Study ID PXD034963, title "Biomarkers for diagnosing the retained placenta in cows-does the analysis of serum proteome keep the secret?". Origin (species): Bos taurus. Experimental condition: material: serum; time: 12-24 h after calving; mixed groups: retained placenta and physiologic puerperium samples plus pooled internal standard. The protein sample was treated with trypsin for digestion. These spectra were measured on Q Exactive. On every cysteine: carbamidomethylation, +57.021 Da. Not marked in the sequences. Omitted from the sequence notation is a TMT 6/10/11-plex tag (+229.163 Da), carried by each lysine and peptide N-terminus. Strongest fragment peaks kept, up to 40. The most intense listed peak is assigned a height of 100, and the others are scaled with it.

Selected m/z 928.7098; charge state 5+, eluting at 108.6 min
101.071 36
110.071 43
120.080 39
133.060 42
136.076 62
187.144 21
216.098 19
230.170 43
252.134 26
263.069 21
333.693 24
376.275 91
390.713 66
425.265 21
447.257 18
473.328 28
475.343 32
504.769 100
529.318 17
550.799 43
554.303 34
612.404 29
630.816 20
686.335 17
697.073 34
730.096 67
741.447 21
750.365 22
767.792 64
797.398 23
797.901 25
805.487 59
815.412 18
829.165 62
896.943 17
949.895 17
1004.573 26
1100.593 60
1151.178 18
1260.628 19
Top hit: FKDLGEEHFKGLVLIAFSQYLQQCPFDEHVK
P(correct): 90%
Mods: only the fixed ones
Molecular formula: C205[13C]16H336N46[15N]4O56S
Precursor mass error: +0.1 ppm
Bond coverage: 14 of 30
From protein: Albumin (ALB, P02769)
Precursor neutral mass: 4638.513 Da
Identified fragments:
* 376.275 = y1+
* 475.343 = y2+
* 612.404 = y3+
* 741.447 = y4+
* 1100.593 = y7+
* 550.799 = y7++
* 1260.628 = y8+
* 630.816 = y8++
* 815.412 = y11++
* 896.943 = y12++
* 425.265 = b3++
* 697.073 = b12+++
* 730.096 = b13+++
* 1151.178 = b14++
* 767.792 = b14+++
* 805.487 = b15+++
* 829.165 = b16+++
* 949.895 = b19+++
* 686.335 = y9-NH3++
* 750.365 = y10-NH3++
* 216.098 = SQ internal
* 101.071 = imm(Q)
* 110.071 = imm(H)
* 120.080 = imm(F)
* 136.076 = imm(Y)
* 230.170 = whole tag